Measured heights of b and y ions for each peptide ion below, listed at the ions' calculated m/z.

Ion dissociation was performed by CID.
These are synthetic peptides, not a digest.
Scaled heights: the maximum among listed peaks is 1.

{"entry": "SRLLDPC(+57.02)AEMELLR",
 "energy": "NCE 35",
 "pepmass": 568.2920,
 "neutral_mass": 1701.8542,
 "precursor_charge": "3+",
 "mz": [175.119,179.116,201.147,244.140,265.668,288.203,293.171,331.189,341.698,357.224,395.710,401.287,421.713,431.229,457.232,470.309,511.244,521.753,530.330,559.770,585.336,587.273,617.284,651.794,661.370,673.826,682.388,708.336,730.368,764.879,790.413,808.418,842.419,861.450,913.456,1021.481,1042.499,1118.533,1173.539,1302.582,1415.666],
 "i": [0.08,0.01,0.02,0.01,0.01,0.27,0.01,0.09,0.02,0.01,0.08,0.27,0.32,0.19,0.98,0.12,0.03,1.00,0.51,0.48,0.54,0.58,0.16,0.51,0.57,0.01,0.03,0.65,0.03,0.65,0.50,0.01,0.14,0.29,0.14,0.01,0.08,0.01,0.01,0.01,0.01],
 "assignment": ["y1","b3++","y3++","b2","y4++","y2","b5++","y5++","b6++","b3","y6++","y3","b7++","y7++","b8++","b4","y8++","b9++","y4","y9++","b5","b10++","y10++","b11++","y5","y11++","b6","b12++","y12++","b13++","y6","y13++","b7","y7","b8","y8","b9","y9","b10","b11","b12"]}

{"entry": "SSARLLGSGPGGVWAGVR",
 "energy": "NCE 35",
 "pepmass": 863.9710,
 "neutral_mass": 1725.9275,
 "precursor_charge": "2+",
 "mz": [274.187,331.209,402.210,402.246,415.230,478.259,492.267,515.294,520.778,521.775,550.286,570.312,588.325,628.378,663.352,663.370,685.399,687.394,698.870,727.381,741.420,744.415,772.431,776.915,776.939,801.437,820.455,829.453,898.489,926.505,955.511,983.527,1040.548,1042.543,1099.564,1139.617,1212.648,1325.696,1325.732,1396.733,1453.755,1481.833,1552.823,1552.871,1639.903],
 "i": [0.01,0.06,0.27,0.27,0.02,0.01,0.02,0.10,0.03,0.02,0.03,0.07,0.19,0.20,0.08,0.08,0.14,0.08,0.08,0.16,0.12,0.14,0.15,0.22,0.22,0.11,0.15,0.27,0.40,0.03,0.58,0.09,0.10,0.31,1.00,0.38,0.48,0.58,0.58,0.22,0.08,0.02,0.34,0.34,0.01],
 "assignment": ["y2","y3","b4","y4","b9++","y10++","b11++","b5","b12++","y11++","y12++","b13++","y5","b6","b14++","y14++","b7","y6","b15++","b16++","y15++","y7","b8","b17++","y16++","y8","y17++","b9","y9","b10","y10","b11","b12","y11","y12","b13","y13","b14","y14","b15","b16","y15","b17","y16","y17"]}

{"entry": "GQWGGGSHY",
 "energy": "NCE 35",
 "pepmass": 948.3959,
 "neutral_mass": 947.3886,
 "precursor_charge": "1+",
 "mz": [319.140,372.167,406.172,429.188,463.194,486.210,520.215,543.231,577.237,630.263,763.316,767.322,891.374],
 "i": [0.18,0.01,0.09,0.01,0.08,0.01,0.18,0.02,0.46,0.08,0.88,1.00,0.01],
 "assignment": ["y2","b3","y3","b4","y4","b5","y5","b6","y6","b7","y7","b8","y8"]}

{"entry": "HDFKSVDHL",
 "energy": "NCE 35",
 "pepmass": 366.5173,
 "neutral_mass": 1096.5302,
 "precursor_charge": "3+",
 "mz": [132.102,242.132,253.093,264.632,269.161,285.648,308.148,349.695,357.682,384.188,400.162,415.196,423.229,480.743,483.725,528.257,570.288,615.289,698.383,714.357,829.384],
 "i": [0.07,0.01,0.86,0.22,0.04,0.16,0.06,0.04,0.09,0.20,0.15,0.06,1.00,0.08,0.70,0.24,0.35,0.01,0.01,0.03,0.01],
 "assignment": ["y1","y4++","b2","b4++","y2","y5++","b5++","y6++","b6++","y3","b3","b7++","y7++","y8++","b8++","b4","y5","b5","y6","b6","b7"]}

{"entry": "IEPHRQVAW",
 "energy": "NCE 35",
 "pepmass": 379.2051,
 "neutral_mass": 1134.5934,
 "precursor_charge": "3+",
 "mz": [205.097,239.126,243.134,276.134,317.177,340.187,375.203,398.714,430.741,447.241,466.259,477.246,503.261,511.762,633.347,659.362,761.405,796.421,860.474],
 "i": [0.24,0.01,0.28,0.06,0.01,0.01,0.01,0.05,0.14,1.00,0.73,0.01,0.23,0.15,0.01,0.01,0.01,0.01,0.01],
 "assignment": ["y1","b4++","b2","y2","b5++","b3","y3","y6++","b7++","y7++","b8++","b4","y4","y8++","b5","y5","b6","y6","b7"]}

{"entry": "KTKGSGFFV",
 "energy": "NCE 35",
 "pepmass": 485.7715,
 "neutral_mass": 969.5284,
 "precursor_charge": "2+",
 "mz": [208.137,230.150,265.155,280.164,353.698,358.245,371.200,412.223,415.266,421.724,427.232,469.245,502.298,556.277,559.320,613.298,706.388,741.393,842.441,853.457],
 "i": [0.01,0.07,0.29,0.01,0.02,0.07,0.02,0.03,0.02,0.01,1.00,0.03,0.03,0.01,0.04,0.04,0.38,0.10,0.35,0.21],
 "assignment": ["b4++","b2","y2","b6++","b7++","b3","y7++","y3","b4","y8++","b8++","y4","b5","y5","b6","y6","b7","y7","y8","b8"]}